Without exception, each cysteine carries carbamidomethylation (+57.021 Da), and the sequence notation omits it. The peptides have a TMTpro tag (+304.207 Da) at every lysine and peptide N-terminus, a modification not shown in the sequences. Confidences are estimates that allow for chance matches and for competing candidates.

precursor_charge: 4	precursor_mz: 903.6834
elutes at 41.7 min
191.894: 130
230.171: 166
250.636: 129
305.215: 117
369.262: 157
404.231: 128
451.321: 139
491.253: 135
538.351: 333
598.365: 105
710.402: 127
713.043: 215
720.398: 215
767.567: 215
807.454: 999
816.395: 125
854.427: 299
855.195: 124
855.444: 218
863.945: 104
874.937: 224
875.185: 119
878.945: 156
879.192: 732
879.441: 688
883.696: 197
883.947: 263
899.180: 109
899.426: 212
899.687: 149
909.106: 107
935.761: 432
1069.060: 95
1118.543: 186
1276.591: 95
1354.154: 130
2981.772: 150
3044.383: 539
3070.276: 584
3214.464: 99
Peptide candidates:
1) KIESEEDTNQERS[+79.9663]PDNEDPGDSK 0.80
2) KIESEEDT[+79.9663]NQERSPDNEDPGDSK 0.10
The site of the modification is ambiguous.
Source protein: Golgi phosphoprotein 3-like (Golph3l, Q8R088); Protein positions: 20-42; Species: Mus musculus
Annotated peaks for the first candidate:
ion	m/z
y1 +K	451.321
y2 +S	538.351
y4 +GD	710.402
y5 +P	807.454
y5 2+	404.231
b1 2+ +K	369.262
b5 2+	598.365
b7 2+ +ED	720.398
b15 3+	816.395
b18 3+ +NED	935.761
b13-H3PO4 2+	1069.060
b18-H3PO4 2+	1354.154
precursor-H3PO4 4+	879.192
precursor-H2O 4+	899.180
precursor-NH3 4+	899.426
whole tag	305.215
precursor-H3PO4 4+ 13C	879.441

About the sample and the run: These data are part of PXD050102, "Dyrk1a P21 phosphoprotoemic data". This one is from Mus musculus. The study characterises knock-in mice carrying a human autism-linked Dyrk1a frameshift mutation (I48K) and tests whether early chronic lithium treatment rescues their phenotypes. Whole-brain phospho-proteomes were compared between wild-type and mutant mice, vehicle- or lithium-treated, at postnatal day 21. Only two fraction runs are deposited, so each run likely holds several conditions. Sample details: material: whole brain; time: postnatal day 21; extract: phosphopeptide immunoaffinity enrichment. Proteolytic enzyme: trypsin. MS2 spectra: HCD, acquired on Orbitrap Fusion.